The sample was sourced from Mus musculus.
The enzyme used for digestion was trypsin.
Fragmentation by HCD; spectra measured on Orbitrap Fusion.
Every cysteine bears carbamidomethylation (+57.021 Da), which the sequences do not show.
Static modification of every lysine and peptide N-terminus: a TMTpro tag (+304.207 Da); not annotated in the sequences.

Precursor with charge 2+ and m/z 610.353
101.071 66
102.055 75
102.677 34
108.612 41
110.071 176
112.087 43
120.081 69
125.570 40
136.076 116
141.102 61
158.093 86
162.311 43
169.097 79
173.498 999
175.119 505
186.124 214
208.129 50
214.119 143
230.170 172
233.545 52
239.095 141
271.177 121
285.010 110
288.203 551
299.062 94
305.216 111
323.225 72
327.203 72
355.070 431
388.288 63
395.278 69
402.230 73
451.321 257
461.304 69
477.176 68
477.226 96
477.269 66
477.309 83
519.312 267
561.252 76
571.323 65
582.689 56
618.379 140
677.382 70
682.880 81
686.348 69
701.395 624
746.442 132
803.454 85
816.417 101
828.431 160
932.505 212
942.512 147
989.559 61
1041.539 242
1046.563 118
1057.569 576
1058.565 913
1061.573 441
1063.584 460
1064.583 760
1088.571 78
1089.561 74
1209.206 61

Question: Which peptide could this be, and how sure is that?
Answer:
* VDVQGEIR [0.99]

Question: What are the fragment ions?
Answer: 701.395 y6, 288.203 y2, 175.119 y1, 519.312 b2, 932.505 b6, 618.379 b3, 746.442 b4, 271.177 y2-NH3, 305.216 whole tag, 816.417 y7, 158.093 y1-NH3, 803.454 b5, 102.055 imm E, 101.071 imm Q, 112.087 imm R-NH3

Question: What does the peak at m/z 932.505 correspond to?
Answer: m/z 932.505 corresponds to b6, i.e. the first 6 residues (VDVQGE), charge 1+.